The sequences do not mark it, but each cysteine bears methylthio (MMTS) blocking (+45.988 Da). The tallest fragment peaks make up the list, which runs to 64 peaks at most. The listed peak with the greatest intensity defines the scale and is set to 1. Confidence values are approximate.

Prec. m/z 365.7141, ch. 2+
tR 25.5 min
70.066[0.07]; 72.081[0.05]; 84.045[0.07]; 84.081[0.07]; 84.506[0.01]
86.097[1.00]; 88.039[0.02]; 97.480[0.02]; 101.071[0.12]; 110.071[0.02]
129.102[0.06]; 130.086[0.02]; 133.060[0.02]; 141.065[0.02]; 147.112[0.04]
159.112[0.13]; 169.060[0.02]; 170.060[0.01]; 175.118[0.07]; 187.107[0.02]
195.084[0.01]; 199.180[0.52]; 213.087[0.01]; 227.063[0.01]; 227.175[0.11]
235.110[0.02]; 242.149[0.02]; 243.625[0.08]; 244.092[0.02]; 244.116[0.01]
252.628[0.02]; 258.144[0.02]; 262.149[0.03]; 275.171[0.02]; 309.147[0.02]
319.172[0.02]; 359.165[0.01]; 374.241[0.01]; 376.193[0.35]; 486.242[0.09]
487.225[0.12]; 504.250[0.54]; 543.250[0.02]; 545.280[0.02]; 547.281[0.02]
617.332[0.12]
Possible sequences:
1. LLQGGSR - 99%
Modified residues: none | Formula: C30H55N11O10 | Bonds covered: 6 of 6 | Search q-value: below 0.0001 | From protein: Putative aldehyde dehydrogenase-like protein YHR039C (MSC7, P38694) | Species: Saccharomyces cerevisiae | Measured neutral mass: 729.414 Da
Peak identities:
84.045 → imm(Q-NH3)
86.097 → imm(L/I)
101.071 → imm(Q)
175.118 → y1
199.180 → a2
227.175 → b2
242.149 → LQ internal
243.625 → y5-H2O 2+
244.116 → y5-NH3 2+
252.628 → y5 2+
262.149 → y2
319.172 → y3
359.165 → y4-NH3
376.193 → y4
486.242 → y5-H2O
487.225 → y5-NH3
504.250 → y5
617.332 → y6

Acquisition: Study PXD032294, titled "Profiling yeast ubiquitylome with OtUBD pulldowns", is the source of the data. Origin (species): Saccharomyces cerevisiae. Conditions of this sample: material: whole cell lysate, affinity pulldown eluate; medium: YPD; time: mid-exponential phase. Digest: trypsin. What were the spectra measured on? Q Exactive.